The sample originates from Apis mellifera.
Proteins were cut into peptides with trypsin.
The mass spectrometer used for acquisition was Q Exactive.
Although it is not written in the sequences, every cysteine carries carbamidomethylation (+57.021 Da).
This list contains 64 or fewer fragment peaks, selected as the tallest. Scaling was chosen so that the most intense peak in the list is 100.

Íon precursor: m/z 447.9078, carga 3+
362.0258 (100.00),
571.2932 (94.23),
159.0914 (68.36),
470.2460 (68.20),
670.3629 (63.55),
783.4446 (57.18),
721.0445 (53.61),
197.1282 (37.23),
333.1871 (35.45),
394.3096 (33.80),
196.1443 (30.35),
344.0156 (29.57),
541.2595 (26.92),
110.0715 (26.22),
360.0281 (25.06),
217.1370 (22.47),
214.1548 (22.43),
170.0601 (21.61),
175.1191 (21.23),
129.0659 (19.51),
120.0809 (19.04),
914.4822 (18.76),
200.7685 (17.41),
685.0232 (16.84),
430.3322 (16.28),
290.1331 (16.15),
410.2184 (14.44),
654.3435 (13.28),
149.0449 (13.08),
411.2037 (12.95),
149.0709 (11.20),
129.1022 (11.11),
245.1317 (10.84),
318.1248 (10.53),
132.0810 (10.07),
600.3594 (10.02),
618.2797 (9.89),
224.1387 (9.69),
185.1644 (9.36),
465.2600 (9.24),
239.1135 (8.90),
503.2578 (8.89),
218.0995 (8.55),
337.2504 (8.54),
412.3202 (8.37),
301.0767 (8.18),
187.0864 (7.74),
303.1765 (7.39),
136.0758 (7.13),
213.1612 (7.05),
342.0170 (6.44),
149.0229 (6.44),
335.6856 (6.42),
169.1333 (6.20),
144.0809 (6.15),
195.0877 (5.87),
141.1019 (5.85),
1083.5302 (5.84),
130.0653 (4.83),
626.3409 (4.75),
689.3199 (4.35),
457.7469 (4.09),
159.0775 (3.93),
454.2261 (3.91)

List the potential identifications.
QIWMLVTHGTR - 99%

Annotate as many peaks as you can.
175.1191 y1, 333.1871 y3, 470.2460 y4, 571.2932 y5, 670.3629 y6, 335.6856 y6^2, 783.4446 y7, 914.4822 y8, 457.7469 y8^2, 1083.5302 y9-17, 224.1387 b2-18, 410.2184 b3-18, 411.2037 b3-17, 541.2595 b4-18, 654.3435 b5-18, 214.1548 a2, 159.0775 int GT, 185.1644 int LV-28, 195.0877 int HG, 213.1612 int LV, 217.1370 int ML-28, 239.1135 int TH, 245.1317 int ML, 290.1331 int WM-28, 318.1248 int WM, 110.0715 imm. H, 159.0914 imm. W

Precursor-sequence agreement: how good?
Calculation gives m/z 447.9081, hence an error of -0.6 ppm.

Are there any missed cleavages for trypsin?
There are none.